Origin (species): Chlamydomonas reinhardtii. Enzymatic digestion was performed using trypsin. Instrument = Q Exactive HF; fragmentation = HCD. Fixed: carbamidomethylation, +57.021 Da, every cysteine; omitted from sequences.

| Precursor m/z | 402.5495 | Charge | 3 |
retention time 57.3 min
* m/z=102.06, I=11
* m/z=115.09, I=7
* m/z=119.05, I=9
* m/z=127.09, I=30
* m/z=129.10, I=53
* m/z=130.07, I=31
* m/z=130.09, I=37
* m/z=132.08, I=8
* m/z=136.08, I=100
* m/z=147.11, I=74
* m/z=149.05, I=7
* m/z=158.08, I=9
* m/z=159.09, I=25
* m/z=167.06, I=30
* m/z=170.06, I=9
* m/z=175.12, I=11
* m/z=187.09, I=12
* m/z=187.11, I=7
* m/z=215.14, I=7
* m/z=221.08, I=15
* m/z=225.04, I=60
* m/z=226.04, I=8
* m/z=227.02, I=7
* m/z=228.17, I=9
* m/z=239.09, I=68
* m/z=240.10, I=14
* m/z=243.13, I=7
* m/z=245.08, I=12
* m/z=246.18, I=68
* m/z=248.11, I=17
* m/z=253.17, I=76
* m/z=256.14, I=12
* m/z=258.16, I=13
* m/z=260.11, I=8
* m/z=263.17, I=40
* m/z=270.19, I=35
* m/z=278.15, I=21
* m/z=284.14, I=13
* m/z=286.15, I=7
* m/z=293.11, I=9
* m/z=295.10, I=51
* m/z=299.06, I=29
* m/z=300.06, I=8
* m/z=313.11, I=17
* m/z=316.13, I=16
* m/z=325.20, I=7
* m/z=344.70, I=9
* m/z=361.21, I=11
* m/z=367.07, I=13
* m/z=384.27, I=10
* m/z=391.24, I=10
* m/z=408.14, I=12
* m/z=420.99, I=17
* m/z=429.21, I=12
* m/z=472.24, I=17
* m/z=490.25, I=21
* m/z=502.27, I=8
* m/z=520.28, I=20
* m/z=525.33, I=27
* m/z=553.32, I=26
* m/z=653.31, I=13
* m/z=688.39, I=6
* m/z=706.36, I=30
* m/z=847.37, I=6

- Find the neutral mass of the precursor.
  1204.627 Da [(m/z − 1.00728) × 3].

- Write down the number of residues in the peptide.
  Peptide length = 9 residues.

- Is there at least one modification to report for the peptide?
  Negative.

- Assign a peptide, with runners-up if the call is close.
  LRPWYEDVK
Assignment confidence: almost certain, 99%

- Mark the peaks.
  E immonium 102.06, b2-NH3++ 127.09, y1-H2O 129.10, y1-NH3 130.09, Y immonium 136.08, y1 147.11, W immonium 159.09, b3-H2O++ 175.12, y2-H2O 228.17, y2 246.18, b2-NH3 253.17, b2 270.19, y3 361.21, YED internal 408.14, y4-H2O 472.24, y4 490.25, a4 525.33, b4 553.32, y5 653.31

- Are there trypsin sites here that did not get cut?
  The peptide contains none.